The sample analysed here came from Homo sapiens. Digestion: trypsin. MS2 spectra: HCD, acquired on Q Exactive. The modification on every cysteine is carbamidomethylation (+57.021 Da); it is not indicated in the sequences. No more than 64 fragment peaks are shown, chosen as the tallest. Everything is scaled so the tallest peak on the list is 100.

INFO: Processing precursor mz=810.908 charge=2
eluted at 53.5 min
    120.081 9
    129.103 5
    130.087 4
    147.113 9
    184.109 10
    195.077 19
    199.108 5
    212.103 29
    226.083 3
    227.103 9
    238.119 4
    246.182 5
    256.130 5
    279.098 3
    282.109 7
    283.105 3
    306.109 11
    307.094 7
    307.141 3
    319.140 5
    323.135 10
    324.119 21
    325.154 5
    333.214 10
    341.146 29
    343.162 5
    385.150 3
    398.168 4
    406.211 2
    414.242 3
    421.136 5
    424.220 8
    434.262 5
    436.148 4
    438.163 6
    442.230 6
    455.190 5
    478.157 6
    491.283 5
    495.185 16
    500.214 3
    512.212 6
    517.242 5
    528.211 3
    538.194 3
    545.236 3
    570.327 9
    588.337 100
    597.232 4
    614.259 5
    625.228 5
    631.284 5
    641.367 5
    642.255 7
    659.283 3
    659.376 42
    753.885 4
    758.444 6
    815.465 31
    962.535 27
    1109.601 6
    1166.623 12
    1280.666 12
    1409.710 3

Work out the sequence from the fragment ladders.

Precursor at m/z 810.908 and 2+, hence neutral mass 1619.801 Da.

From the C-terminus, the y series, with water plus one proton (19.018) as its origin:
y1 147.113: +128.095 = K
y2 246.182: +99.069 = V
y3 333.214: +87.032 = S
y4 434.262: +101.048 = T
y5 491.283: +57.021 = G
y6 588.337: +97.054 = P
y7 659.376: +71.039 = A
y8 758.444: +99.068 = V
y9 815.465: +57.021 = G
y10 962.535: +147.070 = F
y11 1109.601: +147.066 = F
y12 1166.623: +57.022 = G
y13 1280.666: +114.043 = N
y14 1409.710: +129.044 = E
Mass difference, last y ion to MH+: 211.10 = a gap that fits N + P (order open)

We read the b series from the N-terminus, starting from a proton (1.007):
b2 212.103: +211.096 = a gap that fits N + P (order open)
b3 341.146: +129.043 = E
b4 455.190: +114.044 = N
b5 512.212: +57.022 = G
b6 659.283: +147.071 = F

From these steps alone: <211.096>ENGFFGVAPGTSVK.

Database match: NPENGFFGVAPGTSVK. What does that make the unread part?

211.096: NP, 211.096 by calculation
Peptide mass: 1619.794 Da (calculated).

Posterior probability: 99%
What each peak is: y1 147.113, y2 246.182, y3 333.214, y4 434.262, y5 491.283, y6 588.337, y7 659.376, y8 758.444, y9 815.465, y10 962.535, y11 1109.601, y12 1166.623, y13 1280.666, y14 1409.710, y15^2 753.885, b2 212.103, b3 341.146, b4 455.190, b5 512.212, b6 659.283, y1-18 129.103, y1-17 130.087, y6-18 570.327, y7-18 641.367, b2-17 195.077, b3-18 323.135, b3-17 324.119, b4-17 438.163, b5-17 495.185, b6-17 642.255, a2 184.109, a6 631.284, int. PE-28 199.108, int. PE 227.103, int. PGT-18 238.119, int. PGT 256.130, int. NGF 319.140, int. PGTS 343.162, int. PENG 398.168, int. PGTSV 442.230, int. PENGF 545.236, imm F 120.081